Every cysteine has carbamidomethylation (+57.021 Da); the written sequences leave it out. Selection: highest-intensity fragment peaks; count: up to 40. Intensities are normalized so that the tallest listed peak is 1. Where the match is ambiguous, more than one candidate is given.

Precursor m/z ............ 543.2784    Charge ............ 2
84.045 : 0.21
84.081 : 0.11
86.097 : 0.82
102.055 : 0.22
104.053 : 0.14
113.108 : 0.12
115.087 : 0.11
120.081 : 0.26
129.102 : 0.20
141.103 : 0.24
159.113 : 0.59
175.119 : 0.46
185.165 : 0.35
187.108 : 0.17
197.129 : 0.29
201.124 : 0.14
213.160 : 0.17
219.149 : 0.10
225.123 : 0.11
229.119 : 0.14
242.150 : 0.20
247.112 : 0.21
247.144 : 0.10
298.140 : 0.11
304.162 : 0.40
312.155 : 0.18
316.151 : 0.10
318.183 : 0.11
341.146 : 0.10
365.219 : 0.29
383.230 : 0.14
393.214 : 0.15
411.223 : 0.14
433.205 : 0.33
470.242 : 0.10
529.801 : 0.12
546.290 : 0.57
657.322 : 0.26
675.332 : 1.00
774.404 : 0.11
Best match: [-17.0265]-QLSVELEER
Est. probability: 99%
PTMs: cyclisation to pyroglutamate on the N-terminus | Mass error: +2.0 ppm | Explained intensity: 69% | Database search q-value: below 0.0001 | Protein match: ATP-dependent 6-phosphofructokinase (pfkA, A0ABY6I228) | Protein positions: 252-260 | Observed mass: 1084.542 Da | Stretches of unproven order: Q1-L2
Fragment assignments: 675.332 (y5), 86.097 (L/I immonium), 159.113 (int SV-CO), 546.290 (y4), 175.119 (y1), 304.162 (y2), 433.205 (y3), 197.129 (a2), 657.322 (y5-H2O), 102.055 (E immonium), 84.045 (a1), 312.155 (b3), 187.108 (int SV), 393.214 (b4-H2O), 201.124 (int LS), 229.119 (int VE), 383.230 (a4), 411.223 (b4), 225.123 (b2), 298.140 (int SVE-H2O), 774.404 (y6), 316.151 (int SVE)

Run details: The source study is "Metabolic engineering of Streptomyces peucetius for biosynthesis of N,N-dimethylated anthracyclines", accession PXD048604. This sample is of Streptomyces peucetius subsp. caesius origin. Peptides were produced with trypsin as the protease. Instrument: Q Exactive HF, HCD.